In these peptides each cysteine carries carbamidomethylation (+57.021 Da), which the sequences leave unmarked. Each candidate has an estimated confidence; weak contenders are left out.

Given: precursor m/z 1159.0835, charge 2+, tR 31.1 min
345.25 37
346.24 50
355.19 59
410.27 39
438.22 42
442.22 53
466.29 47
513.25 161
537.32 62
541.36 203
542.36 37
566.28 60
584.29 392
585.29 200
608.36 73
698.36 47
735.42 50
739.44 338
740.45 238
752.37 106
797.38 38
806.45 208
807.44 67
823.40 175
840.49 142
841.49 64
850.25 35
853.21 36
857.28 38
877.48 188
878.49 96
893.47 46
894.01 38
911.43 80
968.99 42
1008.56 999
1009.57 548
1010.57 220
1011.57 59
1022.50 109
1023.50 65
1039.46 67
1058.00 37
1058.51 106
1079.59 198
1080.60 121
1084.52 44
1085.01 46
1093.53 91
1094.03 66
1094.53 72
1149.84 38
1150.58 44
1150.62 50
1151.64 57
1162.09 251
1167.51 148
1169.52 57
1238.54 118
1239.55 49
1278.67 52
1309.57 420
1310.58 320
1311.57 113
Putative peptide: AASPGEAPAASEGAAAPATPTPVAAAL
Confidence: 99%
PTMs: none
Calculated mass: 2316.1598 Da
Error: -3.2 ppm
Intensity explained: 62%
Species: Homo sapiens
Neutral mass: 2316.152 Da
Residues the ladder does not order: A1-E6, P8-A9, S11-E12, G13-A14, P20-T21, P22-V23, A24-L27
Matched peaks:
y4+: 345.25
b6+: 513.25
y6+: 541.36
y6+ iso1: 542.36
b7-H2O+: 566.28
b7+: 584.29
b7+ iso1: 585.29
y8+: 739.44
b9+: 752.37
b10+: 823.40
y9+: 840.49
y9+ iso1: 841.49
y10-H2O+: 893.47
y10+: 911.43
y11+: 1008.56
y11+ iso1: 1009.57
b12+: 1039.46
y12+: 1079.59
y12+ iso1: 1080.60
b14+: 1167.51
b15+: 1238.54
b15+ iso1: 1239.55
y15+: 1278.67
b16+: 1309.57
b16+ iso1: 1310.58

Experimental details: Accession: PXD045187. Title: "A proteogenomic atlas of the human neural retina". The specimen is from Homo sapiens. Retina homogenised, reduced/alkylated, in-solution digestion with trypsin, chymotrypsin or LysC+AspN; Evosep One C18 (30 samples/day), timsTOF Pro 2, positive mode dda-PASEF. Sample details: material: neural retina; clinical group: healthy (no visual impairment). For digestion, chymotrypsin was used. Instrument: timsTOF Pro 2. Fragment tolerance: 0.5 m/z.